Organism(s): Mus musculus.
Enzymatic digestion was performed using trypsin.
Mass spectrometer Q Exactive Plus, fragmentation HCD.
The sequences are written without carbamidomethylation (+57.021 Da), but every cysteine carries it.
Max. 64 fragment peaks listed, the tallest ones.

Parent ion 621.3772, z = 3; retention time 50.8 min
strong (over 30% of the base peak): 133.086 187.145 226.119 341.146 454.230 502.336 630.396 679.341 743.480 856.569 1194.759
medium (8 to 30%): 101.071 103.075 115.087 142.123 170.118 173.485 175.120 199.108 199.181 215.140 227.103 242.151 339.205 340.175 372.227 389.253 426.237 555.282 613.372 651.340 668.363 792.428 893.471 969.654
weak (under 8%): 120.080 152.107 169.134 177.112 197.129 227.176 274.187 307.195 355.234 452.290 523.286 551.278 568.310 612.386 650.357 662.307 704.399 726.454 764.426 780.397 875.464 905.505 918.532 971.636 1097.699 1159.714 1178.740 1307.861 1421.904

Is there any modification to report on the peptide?
The answer is yes: hydroxyisobutyrylation on K14.

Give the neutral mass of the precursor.
It comes to 1861.110 Da, via (m/z − 1.00728) × 3.

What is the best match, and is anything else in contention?
ITPENLPQILLQLK[hydroxyisobutyryl]R
Estimated probability: 90%
Other possibilities: none

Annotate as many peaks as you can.
175.12: y1
389.25: y2
502.34: y3
630.40: y4
743.48: y5
856.57: y6
969.65: y7
1097.70: y8
1194.76: y9
1307.86: y10
1421.90: y11
215.14: b2
555.28: b5
668.36: b6
893.47: b8
372.23: y2-NH3
612.39: y4-H2O
613.37: y4-NH3
726.45: y5-NH3
197.13: b2-H2O
650.36: b6-H2O
651.34: b6-NH3
875.46: b8-H2O
187.15: a2
199.11: internal TP
199.18: internal IL-CO
226.12: internal PQ
227.10: internal PE
227.18: internal IL
242.15: internal QI
339.21: internal LPQ
341.15: internal PEN
355.23: internal QIL
452.29: internal LPQI
454.23: internal PENL
679.34: internal PENLPQ
101.07: imm Q